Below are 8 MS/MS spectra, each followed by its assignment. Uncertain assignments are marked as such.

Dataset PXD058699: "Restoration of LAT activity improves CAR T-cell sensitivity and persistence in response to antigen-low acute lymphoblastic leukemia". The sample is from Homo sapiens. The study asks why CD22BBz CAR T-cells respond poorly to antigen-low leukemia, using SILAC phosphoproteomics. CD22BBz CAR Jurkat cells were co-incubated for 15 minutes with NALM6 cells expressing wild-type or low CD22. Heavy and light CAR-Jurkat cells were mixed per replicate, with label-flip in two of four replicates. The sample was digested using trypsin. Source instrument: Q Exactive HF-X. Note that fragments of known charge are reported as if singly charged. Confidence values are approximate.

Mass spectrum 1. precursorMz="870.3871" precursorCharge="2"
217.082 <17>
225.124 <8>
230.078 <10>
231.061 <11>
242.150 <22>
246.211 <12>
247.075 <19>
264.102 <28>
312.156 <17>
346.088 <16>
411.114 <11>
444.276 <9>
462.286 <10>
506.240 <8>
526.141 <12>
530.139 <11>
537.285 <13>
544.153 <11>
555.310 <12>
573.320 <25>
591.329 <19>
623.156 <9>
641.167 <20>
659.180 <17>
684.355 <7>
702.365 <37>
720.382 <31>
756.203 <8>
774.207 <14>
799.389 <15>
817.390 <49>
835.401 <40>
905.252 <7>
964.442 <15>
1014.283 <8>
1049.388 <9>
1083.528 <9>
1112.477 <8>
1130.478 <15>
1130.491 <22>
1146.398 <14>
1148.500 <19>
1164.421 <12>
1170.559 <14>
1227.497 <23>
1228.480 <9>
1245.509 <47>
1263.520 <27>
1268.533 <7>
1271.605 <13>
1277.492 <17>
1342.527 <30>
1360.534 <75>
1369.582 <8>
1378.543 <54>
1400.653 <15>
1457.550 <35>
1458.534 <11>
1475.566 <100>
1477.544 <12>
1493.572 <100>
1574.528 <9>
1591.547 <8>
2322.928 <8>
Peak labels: 537.29 y4+, 1268.53 y10+, 1369.58 y11+ +T, 242.15 b2+ +LQ, 1083.53 y9-H3PO4+, 1170.56 y10-H3PO4+, 1271.61 y11-H3PO4+, 1400.65 y12-H3PO4+, 225.12 b2-NH3+
Rank 1: LQETSSQS[Phospho]YVEEQK[Label:2H(4)] - fair; LQETSS[Phospho]QSYVEEQK[Label:2H(4)] - speculative
Measured neutral mass: 1738.760 Da

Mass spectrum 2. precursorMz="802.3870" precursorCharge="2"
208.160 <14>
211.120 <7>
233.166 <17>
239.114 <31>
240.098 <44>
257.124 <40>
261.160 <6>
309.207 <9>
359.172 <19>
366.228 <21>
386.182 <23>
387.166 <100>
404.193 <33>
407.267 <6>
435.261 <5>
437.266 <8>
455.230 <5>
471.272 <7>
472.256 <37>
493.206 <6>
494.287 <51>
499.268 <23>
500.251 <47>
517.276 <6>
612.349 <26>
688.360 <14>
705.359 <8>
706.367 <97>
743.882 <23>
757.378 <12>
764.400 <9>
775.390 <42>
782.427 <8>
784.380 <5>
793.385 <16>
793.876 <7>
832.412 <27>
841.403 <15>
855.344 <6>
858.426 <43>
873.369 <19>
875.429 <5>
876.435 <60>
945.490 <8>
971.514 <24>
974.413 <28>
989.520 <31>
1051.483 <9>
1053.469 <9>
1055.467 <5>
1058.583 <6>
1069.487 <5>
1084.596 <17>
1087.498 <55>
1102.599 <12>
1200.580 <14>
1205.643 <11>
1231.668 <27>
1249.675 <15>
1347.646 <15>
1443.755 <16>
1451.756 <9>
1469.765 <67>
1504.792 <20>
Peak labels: 208.16 y2+ +GK[Label:2H(4)], 309.21 y3+ +T, 366.23 y4+ +G, 437.27 y5+ +A, 494.29 y6+ +G, 706.37 y8+ +PD, 873.37 y9+ +S[Phospho], 974.41 y10+ +T, 1087.50 y11+ +L, 1200.58 y12+ +I, 1347.65 y13+ +F, 257.12 b2+ +QQ, 404.19 b3+ +F, 517.28 b4+ +I, 688.36 y8-H2O+, 775.39 y9-H3PO4+, 876.44 y10-H3PO4+, 989.52 y11-H3PO4+, 1069.49 y11-H2O+, 1102.60 y12-H3PO4+, 1249.68 y13-H3PO4+, 239.11 b2-H2O+, 240.10 b2-NH3+, 386.18 b3-H2O+, 387.17 b3-NH3+, 499.27 b4-H2O+, 500.25 b4-NH3+, 612.35 b5-H2O+, 793.39 parent-H2O++, 793.88 parent-NH3++, 233.17 int. FI-CO, 261.16 int. FI
Rank 1: QQFILTS[Phospho]PDGAGTGK[Label:2H(4)] - firm
Mods: phosphorylation on S7 and a SILAC label on K15; Bonds covered: 11 of 14; Measured neutral mass: 1602.759 Da

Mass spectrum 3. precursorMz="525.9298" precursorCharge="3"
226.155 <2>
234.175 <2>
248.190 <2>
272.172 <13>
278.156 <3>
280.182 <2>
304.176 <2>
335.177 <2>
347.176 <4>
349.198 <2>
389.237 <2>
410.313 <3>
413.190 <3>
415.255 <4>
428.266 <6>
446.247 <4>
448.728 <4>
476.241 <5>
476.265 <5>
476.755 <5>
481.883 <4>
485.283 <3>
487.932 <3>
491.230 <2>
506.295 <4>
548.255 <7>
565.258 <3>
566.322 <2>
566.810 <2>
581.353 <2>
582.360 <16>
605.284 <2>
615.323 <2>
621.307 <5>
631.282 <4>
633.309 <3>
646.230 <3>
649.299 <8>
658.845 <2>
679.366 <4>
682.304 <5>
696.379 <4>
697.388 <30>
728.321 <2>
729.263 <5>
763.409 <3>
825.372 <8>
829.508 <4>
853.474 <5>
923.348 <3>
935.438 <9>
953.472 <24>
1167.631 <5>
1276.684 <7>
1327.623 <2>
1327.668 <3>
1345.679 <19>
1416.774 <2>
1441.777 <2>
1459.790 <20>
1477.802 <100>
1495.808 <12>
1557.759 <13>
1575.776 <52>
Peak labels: 248.19 y2+ +PK[Label:2H(4)], 410.31 y3+ +R[Label:13C(6)], 582.36 y5+ +GD, 697.39 y6+ +D, 349.20 y6++, 829.51 y7+ +K[Label:2H(4)], 415.26 y7++, 566.32 y11++, 278.16 b2+ +R[Label:13C(6)]D, 646.23 b6+, 485.28 y9-H2O++, 347.18 b3-H3PO4+, 491.23 b5-H3PO4+, 548.26 b6-H3PO4+, 649.30 b7-H3PO4+, 729.26 b7-H2O+, 448.73 b9-H3PO4++, 953.47 b10-H3PO4+, 1327.67 b13-H3PO4+, 1575.78 parent+, 335.18 int. GDR[Label:13C(6)]
Rank 1: R[Label:13C(6)]DS[Phospho]SGGTK[Label:2H(4)]DGDR[Label:13C(6)]PK[Label:2H(4)] - good; R[Label:13C(6)]DSS[Phospho]GGTK[Label:2H(4)]DGDR[Label:13C(6)]PK[Label:2H(4)] - speculative
Mods: a heavy SILAC label on R1, phosphorylation on S3, a SILAC label on K8, a heavy SILAC label on R12 and a SILAC label on K14; Bonds covered: 8 of 13; Measured neutral mass: 1574.768 Da

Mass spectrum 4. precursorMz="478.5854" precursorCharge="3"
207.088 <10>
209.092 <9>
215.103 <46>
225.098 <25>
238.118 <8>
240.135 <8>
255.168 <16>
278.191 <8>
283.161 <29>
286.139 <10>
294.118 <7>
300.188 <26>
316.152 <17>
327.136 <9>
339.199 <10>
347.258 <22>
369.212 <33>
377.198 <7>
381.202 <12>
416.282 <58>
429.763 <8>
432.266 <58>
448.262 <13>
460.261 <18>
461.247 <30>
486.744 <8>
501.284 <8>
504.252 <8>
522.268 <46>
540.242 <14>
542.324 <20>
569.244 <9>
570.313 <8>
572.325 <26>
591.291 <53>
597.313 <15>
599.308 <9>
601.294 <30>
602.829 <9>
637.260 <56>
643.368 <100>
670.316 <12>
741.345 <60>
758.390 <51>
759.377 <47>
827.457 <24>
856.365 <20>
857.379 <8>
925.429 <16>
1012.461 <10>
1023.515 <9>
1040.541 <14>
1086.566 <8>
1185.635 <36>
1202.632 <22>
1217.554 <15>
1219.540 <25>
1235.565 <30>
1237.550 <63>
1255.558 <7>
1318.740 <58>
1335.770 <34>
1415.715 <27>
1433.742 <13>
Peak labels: 347.26 y3+ +PVK[Label:2H(4)], 925.43 y8+, 377.20 b3+ +K[Label:2H(4)]ED, 416.28 y4-H3PO4+, 827.46 y8-H3PO4+, 1040.54 y9-NH3+, 1086.57 b10-H3PO4+, 1185.64 b11-H3PO4+, 1433.74 parent+
Rank 1: K[Label:2H(4)]EDK[Label:2H(4)]PEGQS[Phospho]PVK[Label:2H(4)] - fair
Measured neutral mass: 1432.734 Da

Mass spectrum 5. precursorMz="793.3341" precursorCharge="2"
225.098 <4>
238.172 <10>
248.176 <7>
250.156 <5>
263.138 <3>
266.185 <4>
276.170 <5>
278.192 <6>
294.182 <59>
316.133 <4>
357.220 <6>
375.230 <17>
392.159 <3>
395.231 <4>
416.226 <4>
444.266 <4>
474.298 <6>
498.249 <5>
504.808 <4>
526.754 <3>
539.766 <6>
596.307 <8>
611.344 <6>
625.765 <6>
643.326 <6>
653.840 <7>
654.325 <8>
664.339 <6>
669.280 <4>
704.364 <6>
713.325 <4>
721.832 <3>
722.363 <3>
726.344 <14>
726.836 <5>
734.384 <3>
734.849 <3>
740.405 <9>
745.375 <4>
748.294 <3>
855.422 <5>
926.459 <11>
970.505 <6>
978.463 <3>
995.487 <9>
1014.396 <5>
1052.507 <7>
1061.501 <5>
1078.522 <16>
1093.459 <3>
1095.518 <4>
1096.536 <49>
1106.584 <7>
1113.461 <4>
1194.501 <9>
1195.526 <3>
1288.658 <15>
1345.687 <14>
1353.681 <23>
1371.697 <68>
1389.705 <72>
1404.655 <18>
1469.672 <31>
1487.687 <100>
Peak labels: 238.17 y2+ +SK[Label:2H(4)], 375.23 y3+ +H, 474.30 y4+ +V, 611.34 y5+ +H, 740.41 y6+ +E, 855.42 y7+ +D, 926.46 y8+ +A, 1093.46 y9+ +S[Phospho], 1194.50 y10+ +T, 1404.66 y12+ +PL, 392.16 b3+ +T[Phospho]PL, 357.22 y3-H2O+, 995.49 y9-H3PO4+, 498.25 y9-H3PO4++, 1096.54 y10-H3PO4+, 653.84 y12-H3PO4++, 294.18 b3-H3PO4+, 395.23 b4-H3PO4+, 748.29 b7-H3PO4+, 1014.40 b9-H3PO4+, 1113.46 b10-H3PO4+, 625.77 b11-H3PO4++, 669.28 b12-H3PO4++
Rank 1: T[Phospho]PLTS[Phospho]ADEHVHSK[Label:2H(4)] - firm
Mods: phosphorylation on T1, phosphorylation on S5 and a SILAC label on K13; Bonds covered: 10 of 12; Measured neutral mass: 1584.654 Da

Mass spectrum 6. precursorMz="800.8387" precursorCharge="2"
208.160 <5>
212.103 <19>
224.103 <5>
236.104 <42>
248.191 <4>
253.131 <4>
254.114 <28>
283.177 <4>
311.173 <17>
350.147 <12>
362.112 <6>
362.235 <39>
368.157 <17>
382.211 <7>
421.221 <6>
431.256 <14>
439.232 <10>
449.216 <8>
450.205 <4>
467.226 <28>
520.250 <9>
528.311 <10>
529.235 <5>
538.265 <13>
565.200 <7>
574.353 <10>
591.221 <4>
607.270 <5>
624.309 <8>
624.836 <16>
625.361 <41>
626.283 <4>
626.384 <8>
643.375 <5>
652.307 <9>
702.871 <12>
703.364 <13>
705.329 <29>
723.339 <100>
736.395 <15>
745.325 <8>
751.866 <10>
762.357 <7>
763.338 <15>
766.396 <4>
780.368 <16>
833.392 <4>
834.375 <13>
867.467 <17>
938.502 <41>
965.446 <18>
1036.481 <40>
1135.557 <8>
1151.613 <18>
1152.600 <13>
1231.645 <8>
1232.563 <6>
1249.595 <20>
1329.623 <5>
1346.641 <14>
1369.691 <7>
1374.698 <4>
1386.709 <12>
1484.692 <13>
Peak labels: 208.16 y2+ +GK[Label:2H(4)], 362.24 y4+ +PG, 529.24 y5+ +S[Phospho], 626.28 y6+ +P, 723.34 y7+ +P, 965.45 y9+ +NQ, 1036.48 y10+ +A, 1135.56 y11+ +V, 1249.60 y12+ +N, 1346.64 y13+ +P, 565.20 b5+, 431.26 y5-H3PO4+, 528.31 y6-H3PO4+, 625.36 y7-H3PO4+, 705.33 y7-H2O+, 833.39 y8-H2O+, 834.38 y8-NH3+, 867.47 y9-H3PO4+, 938.50 y10-H3PO4+, 1151.61 y12-H3PO4+, 1232.56 y12-NH3+, 1329.62 y13-NH3+, 624.84 y13-H3PO4++, 254.11 b3-H3PO4+, 368.16 b4-H3PO4+, 467.23 b5-H3PO4+, 538.27 b6-H3PO4+, 652.31 b7-H3PO4+, 780.37 b8-H3PO4+, 212.10 int. PN, 311.17 int. PNV, 362.11 int. PPS[Phospho], 382.21 int. PNVA, 624.31 int. PNVANQ
Rank 1: SS[Phospho]PNVANQPPS[Phospho]PGGK[Label:2H(4)] - fair; S[Phospho]SPNVANQPPS[Phospho]PGGK[Label:2H(4)] - speculative
Measured neutral mass: 1599.663 Da

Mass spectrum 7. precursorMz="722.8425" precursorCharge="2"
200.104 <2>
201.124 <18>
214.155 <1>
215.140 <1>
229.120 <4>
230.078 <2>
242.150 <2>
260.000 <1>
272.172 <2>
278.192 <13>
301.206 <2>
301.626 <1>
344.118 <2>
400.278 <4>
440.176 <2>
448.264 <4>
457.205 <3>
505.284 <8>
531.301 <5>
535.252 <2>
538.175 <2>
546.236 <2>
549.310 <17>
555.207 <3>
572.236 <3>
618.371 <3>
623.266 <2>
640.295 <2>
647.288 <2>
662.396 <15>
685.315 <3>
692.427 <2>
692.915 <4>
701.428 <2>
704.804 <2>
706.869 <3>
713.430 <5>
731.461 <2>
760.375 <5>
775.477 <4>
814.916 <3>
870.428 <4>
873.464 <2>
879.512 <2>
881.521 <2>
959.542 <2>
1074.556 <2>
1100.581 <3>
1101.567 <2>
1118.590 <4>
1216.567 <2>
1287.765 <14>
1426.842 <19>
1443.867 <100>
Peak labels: 278.19 y2+ +PR[Label:13C(6)], 546.24 y4+ +ST[Phospho], 647.29 y5+ +T, 760.38 y6+ +I, 873.46 y7+ +L, 1216.57 y10+ +DNN, 229.12 b2+ +DI, 572.24 b5+ +DNN, 685.32 b6+ +L, 448.26 y4-H3PO4+, 549.31 y5-H3PO4+, 662.40 y6-H3PO4+, 775.48 y7-H3PO4+, 1118.59 y10-H3PO4+, 440.18 b4-H2O+, 555.21 b5-NH3+, 201.12 a2+, 344.12 int. DNN, 457.21 int. IDNN
Rank 1: DIDNNLITST[Phospho]PR[Label:13C(6)] - fair; DIDNNLITS[Phospho]TPR[Label:13C(6)] - speculative
Measured neutral mass: 1443.670 Da

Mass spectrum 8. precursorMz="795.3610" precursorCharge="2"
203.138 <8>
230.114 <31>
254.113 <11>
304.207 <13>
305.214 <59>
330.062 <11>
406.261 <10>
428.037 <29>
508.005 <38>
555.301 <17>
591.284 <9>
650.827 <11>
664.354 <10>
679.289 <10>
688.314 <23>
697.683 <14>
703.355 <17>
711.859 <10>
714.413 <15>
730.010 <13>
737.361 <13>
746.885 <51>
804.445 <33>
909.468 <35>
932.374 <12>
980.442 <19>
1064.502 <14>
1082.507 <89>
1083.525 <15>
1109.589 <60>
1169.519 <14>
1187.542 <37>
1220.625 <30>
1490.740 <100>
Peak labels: 305.21 y3+ +PGK[Label:2H(4)], 406.26 y4+ +T, 804.45 y8+, 1109.59 y11+ +PAH, 555.30 y11++, 711.86 y14++ +PSE, 1220.63 y12-H2O+, 703.36 y14-NH3++, 254.11 b3-H3PO4+, 688.31 b7-H3PO4+, 1187.54 b12-H3PO4+
Rank 1: S[Phospho]PSEPAHPEATTPGK[Label:2H(4)] - good
Mods: phosphorylation on S1 and a SILAC label on K15; Bonds covered: 5 of 14; Measured neutral mass: 1588.707 Da